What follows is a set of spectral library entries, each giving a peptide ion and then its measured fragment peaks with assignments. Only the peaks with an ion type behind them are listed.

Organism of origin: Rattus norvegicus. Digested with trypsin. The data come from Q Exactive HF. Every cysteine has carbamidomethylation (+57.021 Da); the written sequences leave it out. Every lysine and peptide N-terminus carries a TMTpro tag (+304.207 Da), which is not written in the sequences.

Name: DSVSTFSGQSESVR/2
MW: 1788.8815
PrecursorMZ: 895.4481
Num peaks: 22
175.119 44 y1
305.215 19 intact tag
361.219 30 y3
420.241 69 b1
507.273 25 b2
577.295 11 y5
578.347 21 a3
606.342 31 b3
693.373 22 b4
794.422 20 b5
849.406 25 y8
941.490 17 b6
996.473 12 y9
997.479 14 y9 iso1
1028.521 21 b7
1097.525 22 y10
1184.553 76 y11
1213.600 14 b9
1283.624 26 y12
1352.641 13 y13-H2O
1370.655 191 y13
1789.885 999 prec
Confidence: secure, 99%

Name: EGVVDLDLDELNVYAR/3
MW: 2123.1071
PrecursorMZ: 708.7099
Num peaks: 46
136.076 74 Y immonium
158.092 24 y1-NH3
175.119 161 y1
186.124 25 int NV-CO
201.123 219 int DL-CO
214.119 27 int NV
215.103 147 int VD
228.134 33 int LN
229.118 190 int DL
229.129 28 y2-NH3
245.077 75 int DE
246.156 91 y2
305.215 44 intact tag
344.145 150 int DLD
358.161 48 int LDE
392.193 55 y3-NH3
409.219 179 y3
434.257 103 b1
443.214 46 int VDLD
472.204 23 int DELN
491.279 234 b2
508.288 102 y4
562.352 165 a3
590.347 874 b3
605.304 40 y5-NH3
622.331 355 y5
661.421 34 a4
689.416 457 b4
735.415 366 y6
804.442 999 b5
846.442 90 y7-H2O
864.457 401 y7
917.527 113 b6
961.475 21 y8-H2O
962.462 49 y8-NH3
979.485 695 y8
1014.544 28 b7-H2O
1032.554 509 b7
1092.569 257 y9
1145.642 31 b8
1190.575 30 y10-NH3
1207.596 267 y10
1260.669 41 b9
1320.681 40 y11
1389.709 28 b10
1435.707 42 y12
Confidence: secure, 99%

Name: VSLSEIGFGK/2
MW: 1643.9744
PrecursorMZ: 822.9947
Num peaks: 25
120.081 428 F immonium
305.214 680 intact tag
376.288 260 a1
404.283 669 b1
451.320 999 y1
491.315 290 b2
508.341 434 y2
576.404 105 a3
604.398 383 b3
655.410 252 y3
673.421 103 b4-H2O
691.432 350 b4
712.432 874 y4
792.479 133 a5
802.463 118 b5-H2O
820.474 772 b5
825.516 391 y5
933.558 223 b6
934.561 244 b6 iso1
990.580 133 b7
1041.594 412 y7
1109.655 110 a8
1137.648 235 b8
1154.675 123 y8
1241.707 434 y9
Confidence: secure, 99%

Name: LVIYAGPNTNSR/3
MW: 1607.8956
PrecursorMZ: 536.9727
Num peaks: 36
136.076 999 Y immonium
155.082 33 int GP
158.092 16 y1-NH3
175.119 67 y1
207.113 49 int YA-CO
212.103 43 int PN
235.108 36 int YA
245.124 14 y2-NH3
262.151 28 y2
305.214 99 intact tag
313.150 14 int PNT
335.667 20 y6-H2O++
359.167 21 y3-NH3
364.178 15 y7-H2O++
390.304 78 a1
418.298 382 b1
477.241 121 y4
489.372 58 a2
517.367 844 b2
573.274 24 y5-H2O
574.258 81 y5-NH3
591.285 226 y5
602.456 62 a3
630.451 885 b3
671.310 99 y6-NH3
688.337 464 y6
727.348 20 y7-H2O
728.332 76 y7-NH3
745.359 581 y7
765.519 42 a4
793.514 198 b4
799.369 26 y8-NH3
816.396 389 y8
864.552 31 b5
921.572 21 b6
979.459 154 y9
Confidence: secure, 99%